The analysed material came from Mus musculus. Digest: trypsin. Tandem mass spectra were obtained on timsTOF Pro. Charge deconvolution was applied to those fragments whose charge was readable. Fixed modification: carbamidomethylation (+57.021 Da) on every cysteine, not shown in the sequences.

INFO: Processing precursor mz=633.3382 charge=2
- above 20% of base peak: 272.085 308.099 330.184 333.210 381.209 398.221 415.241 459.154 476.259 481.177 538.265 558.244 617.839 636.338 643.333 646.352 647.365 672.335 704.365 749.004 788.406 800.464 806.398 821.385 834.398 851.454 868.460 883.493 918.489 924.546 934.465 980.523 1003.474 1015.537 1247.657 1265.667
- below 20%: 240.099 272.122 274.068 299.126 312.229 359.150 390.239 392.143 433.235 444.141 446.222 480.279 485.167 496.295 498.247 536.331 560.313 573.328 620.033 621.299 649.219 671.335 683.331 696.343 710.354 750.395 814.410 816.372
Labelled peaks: {"333.210": "y3", "398.221": "b3", "558.244": "b4", "671.335": "b5", "806.398": "a6", "816.372": "b6-H2O", "834.398": "b6", "868.460": "y7", "1015.537": "y8", "1265.667": "prec"}
Candidate peptides:
* HLFCLYVVSK (0.99)
Molecular formula: C60H92N14O14S
Calculated mass: 1264.6638 Da
Share of listed intensity explained: 21%
Bonds covered: 6 of 9
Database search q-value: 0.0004
Protein match: Carnitine O-palmitoyltransferase 1, liver isoform (Cpt1a, P97742)
Organism: Mus musculus
Precursor neutral mass: 1264.662 Da